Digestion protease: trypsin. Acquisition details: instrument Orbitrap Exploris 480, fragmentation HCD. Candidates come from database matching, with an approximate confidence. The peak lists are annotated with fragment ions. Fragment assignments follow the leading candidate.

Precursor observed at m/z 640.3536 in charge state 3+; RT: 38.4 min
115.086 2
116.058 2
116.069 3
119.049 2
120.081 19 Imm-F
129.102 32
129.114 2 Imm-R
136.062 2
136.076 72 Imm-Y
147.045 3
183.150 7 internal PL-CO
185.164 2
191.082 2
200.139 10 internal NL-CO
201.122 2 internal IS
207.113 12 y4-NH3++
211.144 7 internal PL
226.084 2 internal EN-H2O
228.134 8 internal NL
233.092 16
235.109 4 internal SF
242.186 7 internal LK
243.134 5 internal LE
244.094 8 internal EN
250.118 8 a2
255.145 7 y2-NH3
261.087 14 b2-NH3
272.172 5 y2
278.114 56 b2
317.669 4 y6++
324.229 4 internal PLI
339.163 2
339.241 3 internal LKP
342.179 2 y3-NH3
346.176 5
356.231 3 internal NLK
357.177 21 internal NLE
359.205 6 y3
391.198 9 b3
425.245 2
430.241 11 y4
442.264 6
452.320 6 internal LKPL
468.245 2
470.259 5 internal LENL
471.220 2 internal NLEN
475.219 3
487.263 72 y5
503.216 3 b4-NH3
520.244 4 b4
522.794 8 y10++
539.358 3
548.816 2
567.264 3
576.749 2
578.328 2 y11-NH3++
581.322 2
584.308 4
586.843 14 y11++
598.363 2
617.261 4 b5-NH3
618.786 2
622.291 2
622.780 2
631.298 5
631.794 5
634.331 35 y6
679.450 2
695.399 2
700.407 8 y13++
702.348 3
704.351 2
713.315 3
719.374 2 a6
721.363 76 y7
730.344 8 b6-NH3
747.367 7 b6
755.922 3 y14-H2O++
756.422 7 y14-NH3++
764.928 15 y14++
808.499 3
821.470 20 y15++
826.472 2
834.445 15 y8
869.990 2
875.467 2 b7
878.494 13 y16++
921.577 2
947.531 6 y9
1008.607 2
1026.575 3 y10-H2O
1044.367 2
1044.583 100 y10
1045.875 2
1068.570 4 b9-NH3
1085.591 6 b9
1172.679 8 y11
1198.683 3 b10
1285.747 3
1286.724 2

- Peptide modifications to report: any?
  No reportable modification.

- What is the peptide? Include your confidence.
  YNLENLKPLISFGASPR
Match probability: 99%